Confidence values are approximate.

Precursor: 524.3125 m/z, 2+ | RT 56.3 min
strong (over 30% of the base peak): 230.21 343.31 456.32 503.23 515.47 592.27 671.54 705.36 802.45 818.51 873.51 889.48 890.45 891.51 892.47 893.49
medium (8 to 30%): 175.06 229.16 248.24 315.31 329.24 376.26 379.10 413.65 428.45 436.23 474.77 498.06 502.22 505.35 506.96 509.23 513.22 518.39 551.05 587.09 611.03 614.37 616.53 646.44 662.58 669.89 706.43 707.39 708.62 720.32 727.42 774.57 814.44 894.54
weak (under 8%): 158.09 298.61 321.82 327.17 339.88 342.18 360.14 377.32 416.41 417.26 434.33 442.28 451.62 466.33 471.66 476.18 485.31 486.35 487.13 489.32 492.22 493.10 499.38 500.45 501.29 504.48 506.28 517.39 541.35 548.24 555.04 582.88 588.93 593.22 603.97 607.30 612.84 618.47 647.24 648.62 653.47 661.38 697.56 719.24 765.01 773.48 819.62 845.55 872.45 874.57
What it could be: {"(tmt)-LLGASMAR": "90%"}
Modified residues: a TMT 6/10/11-plex tag on the N-terminus
Molecular formula: C42[13C]4H83N12[15N]O12S
Calculated monoisotopic mass: 1046.6109 Da
Error: -0.5 ppm
Share of listed intensity explained: 41%
Cleavages seen: 6 of 7
Source protein: Polypeptide N-acetylgalactosaminyltransferase-like 6 (GALNTL6, Q49A17)
Position in protein: 217-224
Taxon: Homo sapiens
Stretches of unproven order: A4-S5
Annotated peaks: 158.09 = y1-17, 175.06 = y1, 229.16 = y2-17, 315.31 = a1, 343.31 = b1, 360.14 = y3-17, 456.32 = b2, 485.31 = a3, 513.22 = b3, 515.47 = p-18(2+), 592.27 = y6, 593.22 = y6 13C, 653.47 = b5-18, 671.54 = b5, 705.36 = y7, 706.43 = y7 13C, 802.45 = b6, 873.51 = b7, 874.57 = b7 13C

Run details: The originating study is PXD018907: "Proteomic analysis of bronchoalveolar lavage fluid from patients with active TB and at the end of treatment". The sample derives from Homo sapiens. Recorded for this sample: material: bronchoalveolar lavage fluid supernatant; mixed groups: active TB pretreatment and end of treatment in one TMT set; extract: albumin and IgG depleted, C18 StageTip fractionated peptides; fraction: fraction 6. Protease: trypsin. Tandem mass spectra were obtained on Orbitrap Fusion Lumos by means of CID fragmentation. Fragment m/z values are accurate only to about 0.5.